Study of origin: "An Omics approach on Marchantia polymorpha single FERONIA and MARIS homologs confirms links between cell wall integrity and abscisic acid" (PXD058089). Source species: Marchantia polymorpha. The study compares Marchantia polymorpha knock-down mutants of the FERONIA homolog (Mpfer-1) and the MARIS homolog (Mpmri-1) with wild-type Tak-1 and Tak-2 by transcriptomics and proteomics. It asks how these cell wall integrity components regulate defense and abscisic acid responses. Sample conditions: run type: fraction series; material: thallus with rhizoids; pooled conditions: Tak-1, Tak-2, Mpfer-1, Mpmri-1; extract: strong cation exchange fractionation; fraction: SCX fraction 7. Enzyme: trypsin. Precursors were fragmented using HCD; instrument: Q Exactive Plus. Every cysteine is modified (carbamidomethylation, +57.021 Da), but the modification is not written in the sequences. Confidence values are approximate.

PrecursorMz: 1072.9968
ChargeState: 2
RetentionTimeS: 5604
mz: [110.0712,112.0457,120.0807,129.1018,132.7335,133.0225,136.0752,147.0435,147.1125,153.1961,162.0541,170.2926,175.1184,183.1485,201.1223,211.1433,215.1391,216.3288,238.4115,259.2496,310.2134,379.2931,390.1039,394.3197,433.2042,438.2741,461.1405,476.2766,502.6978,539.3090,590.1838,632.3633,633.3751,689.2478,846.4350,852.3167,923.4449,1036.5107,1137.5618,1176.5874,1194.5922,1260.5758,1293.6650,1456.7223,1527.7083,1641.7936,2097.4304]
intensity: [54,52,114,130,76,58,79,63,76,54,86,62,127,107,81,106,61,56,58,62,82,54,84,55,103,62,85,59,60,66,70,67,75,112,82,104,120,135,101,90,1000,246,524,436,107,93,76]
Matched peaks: 175.1184 y(1) +R | 433.2042 y(3) +EE | 923.4449 y(7) | 1036.5107 y(8) +L | 1137.5618 y(9) +T | 1194.5922 y(10) +G | 1293.6650 y(11) +V | 1456.7223 y(12) +Y | 1641.7936 y(14) +NA | 689.2478 b(6) | 852.3167 b(7) +Y | 1176.5874 y(10)-H2O | 201.1223 a(2) | 215.1391 int(TL) | 390.1039 int(DCN) | 461.1405 int(DCNA) | 120.0807 imm F | 136.0752 imm Y
Candidate: VEDCNAYVGTLETFIEER
Chance of being right: 99%
Monoisotopic mass: 2143.9732 Da | Bond coverage: 9 of 17 | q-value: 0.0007 | Protein match: SSUH2-like protein (AXG93_698s1090, A0A176VEW3) | Residues: 114-131 | Measured neutral mass: 2143.979 Da | Order not shown by the fragments: V1-C4, N5-A6, E12-I15